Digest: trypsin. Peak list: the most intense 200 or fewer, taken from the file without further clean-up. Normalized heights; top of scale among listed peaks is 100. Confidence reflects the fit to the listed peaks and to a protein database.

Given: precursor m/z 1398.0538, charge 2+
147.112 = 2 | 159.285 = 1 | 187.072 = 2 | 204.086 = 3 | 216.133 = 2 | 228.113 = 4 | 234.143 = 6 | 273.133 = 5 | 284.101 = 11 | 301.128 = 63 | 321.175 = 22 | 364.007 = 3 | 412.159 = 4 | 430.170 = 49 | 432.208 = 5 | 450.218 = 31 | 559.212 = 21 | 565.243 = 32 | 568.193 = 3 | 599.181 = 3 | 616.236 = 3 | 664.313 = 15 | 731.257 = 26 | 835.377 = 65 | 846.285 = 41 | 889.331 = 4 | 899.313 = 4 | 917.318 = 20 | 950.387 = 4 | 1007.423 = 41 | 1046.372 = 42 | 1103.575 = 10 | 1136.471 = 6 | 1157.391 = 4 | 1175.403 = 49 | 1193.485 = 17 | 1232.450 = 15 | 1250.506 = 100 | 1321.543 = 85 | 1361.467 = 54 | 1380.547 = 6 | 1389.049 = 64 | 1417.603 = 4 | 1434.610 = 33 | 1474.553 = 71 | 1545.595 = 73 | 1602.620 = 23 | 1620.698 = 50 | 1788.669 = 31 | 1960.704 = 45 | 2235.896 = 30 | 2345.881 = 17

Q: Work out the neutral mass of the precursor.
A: It comes to 2794.093 Da, via (m/z − 1.00728) × 2.

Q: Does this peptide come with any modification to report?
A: None to report.

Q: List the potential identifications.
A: YHEEGDDAEEGEIAGGEGDGNVDESSK
How sure: high, 99%

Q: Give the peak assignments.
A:
* 1250.506 = y(13)
* 1321.543 = y(14)
* 1545.595 = b(14)
* 1474.553 = b(13)
* 835.377 = y(8)
* 1389.049 = p-18^2+
* 301.128 = b(2)
* 1361.467 = b(12)
* 1620.698 = y(17)
* 430.170 = b(3)
* 1175.403 = b(10)
* 1960.704 = b(19)
* 1046.372 = b(9)
* 846.285 = b(7)
* 1007.423 = y(10)
* 1434.610 = y(15)
* 565.243 = y(5)
* 450.218 = y(4)
* 1788.669 = b(17)
* 731.257 = b(6)
* 1602.620 = b(15)
* 321.175 = y(3)
* 559.212 = b(4)
* 917.318 = b(8)
* 2345.881 = b(23)
* 1193.485 = y(12)
* 664.313 = y(6)
* 1136.471 = y(11)
* 234.143 = y(2)
* 273.133 = a(2)
* 432.208 = y(4)-18
* 1417.603 = y(15)-17
* 889.331 = a(8)
* 899.313 = b(8)-18
* 412.159 = b(3)-18
* 1157.391 = b(10)-18
* 616.236 = b(5)
* 216.133 = y(2)-18
* 187.072 = int EG
* 147.112 = y(1)

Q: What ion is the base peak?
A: m/z 1250.506 is y(13): the last 13 residues (GGEGDGNVDESSK), charge 1+.

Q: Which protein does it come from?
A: Eukaryotic translation initiation factor 4E-1 (EIF4E1, O23252), residues 27 to 53; it is shared, with other genes numbering 1.

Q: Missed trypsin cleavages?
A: No missed sites.

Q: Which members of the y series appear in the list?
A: y1, y2, y3, y4, y5, y6, y8, y10, y11, y12, y13, y14, y15 and y17.